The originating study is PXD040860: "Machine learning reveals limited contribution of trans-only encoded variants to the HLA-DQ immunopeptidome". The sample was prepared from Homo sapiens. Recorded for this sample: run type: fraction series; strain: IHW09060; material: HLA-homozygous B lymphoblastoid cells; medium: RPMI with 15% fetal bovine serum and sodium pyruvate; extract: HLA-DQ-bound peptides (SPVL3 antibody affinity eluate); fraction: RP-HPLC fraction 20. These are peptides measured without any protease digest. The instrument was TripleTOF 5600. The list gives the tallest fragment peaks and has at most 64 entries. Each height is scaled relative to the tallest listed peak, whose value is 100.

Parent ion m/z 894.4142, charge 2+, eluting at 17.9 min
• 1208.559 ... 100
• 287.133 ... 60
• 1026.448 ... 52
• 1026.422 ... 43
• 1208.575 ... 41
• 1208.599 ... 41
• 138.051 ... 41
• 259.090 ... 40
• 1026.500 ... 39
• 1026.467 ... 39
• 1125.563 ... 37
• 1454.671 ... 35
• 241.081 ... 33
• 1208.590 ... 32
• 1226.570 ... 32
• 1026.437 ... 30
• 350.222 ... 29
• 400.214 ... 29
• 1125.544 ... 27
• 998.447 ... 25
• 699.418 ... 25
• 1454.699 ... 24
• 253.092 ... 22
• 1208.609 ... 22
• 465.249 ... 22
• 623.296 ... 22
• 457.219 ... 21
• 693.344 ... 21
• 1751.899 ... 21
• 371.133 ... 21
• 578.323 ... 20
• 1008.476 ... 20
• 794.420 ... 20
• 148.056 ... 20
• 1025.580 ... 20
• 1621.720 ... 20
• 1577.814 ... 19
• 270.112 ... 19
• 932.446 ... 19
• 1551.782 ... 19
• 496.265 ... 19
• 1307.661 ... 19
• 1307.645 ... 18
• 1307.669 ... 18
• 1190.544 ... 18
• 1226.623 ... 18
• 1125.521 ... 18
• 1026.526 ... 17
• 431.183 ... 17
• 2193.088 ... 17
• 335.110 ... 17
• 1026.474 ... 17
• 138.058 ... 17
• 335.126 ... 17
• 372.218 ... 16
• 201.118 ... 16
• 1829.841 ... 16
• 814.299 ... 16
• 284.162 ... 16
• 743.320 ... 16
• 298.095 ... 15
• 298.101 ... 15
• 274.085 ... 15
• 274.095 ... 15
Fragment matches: 148.056 -> y1 +E, 350.222 -> b3 +IVH, 465.249 -> b4 +D, 578.323 -> b5 +L, 693.344 -> b6 +D, 794.420 -> b7 +T, 1026.448 -> b9 +CE, 1125.521 -> b10 +V, 1226.570 -> b11 +T, 1454.671 -> b13 +VE, 259.090 -> y2-H2O, 1008.476 -> b9-H2O, 1208.559 -> b11-H2O, 1307.645 -> b12-H2O, 998.447 -> a9
Peptide: IVHDLDTCEVTVEGEE (prob. 0.99)
Monoisotopic mass: 1786.7931 Da
Backbone bonds with an ion: 10 of 15
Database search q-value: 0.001
From protein: Calsyntenin-1 (CLSTN1, O94985)
Location: 713-728
Taxon: Homo sapiens